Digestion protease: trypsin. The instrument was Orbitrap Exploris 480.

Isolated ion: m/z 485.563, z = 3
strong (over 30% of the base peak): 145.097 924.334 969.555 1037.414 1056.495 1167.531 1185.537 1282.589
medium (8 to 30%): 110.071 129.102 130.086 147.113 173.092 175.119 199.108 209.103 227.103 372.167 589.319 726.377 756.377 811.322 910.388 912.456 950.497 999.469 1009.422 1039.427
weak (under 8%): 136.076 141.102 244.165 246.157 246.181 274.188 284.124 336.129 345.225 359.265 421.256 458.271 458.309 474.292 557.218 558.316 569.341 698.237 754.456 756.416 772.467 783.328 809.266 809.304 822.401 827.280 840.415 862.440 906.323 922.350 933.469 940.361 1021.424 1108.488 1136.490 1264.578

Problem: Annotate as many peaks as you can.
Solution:
110.071	H immonium
129.102	y1-H2O
130.086	y1-NH3
145.097	a2
147.113	y1
173.092	b2
199.108	PE-CO internal
227.103	PE internal
246.181	y2
284.124	PEG internal
359.265	y3
474.292	y4
557.218	PEGSGE internal
589.319	y5
726.377	y6
999.469	y9
1056.495	y10
1167.531	y11-H2O
1185.537	y11
1264.578	y12-H2O
1282.589	y12

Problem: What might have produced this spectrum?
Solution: TAPEGSGEHDDLVK
Reliability: 99%
Also possible: none

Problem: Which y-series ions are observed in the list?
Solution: y1, y2, y3, y4, y5, y6, y9, y10, y11 and y12.

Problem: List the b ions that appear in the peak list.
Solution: b2.

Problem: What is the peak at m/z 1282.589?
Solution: The peak at m/z 1282.589 is y12: the last 12 residues (PEGSGEHDDLVK), charge 1+.

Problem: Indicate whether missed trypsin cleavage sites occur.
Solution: It has none.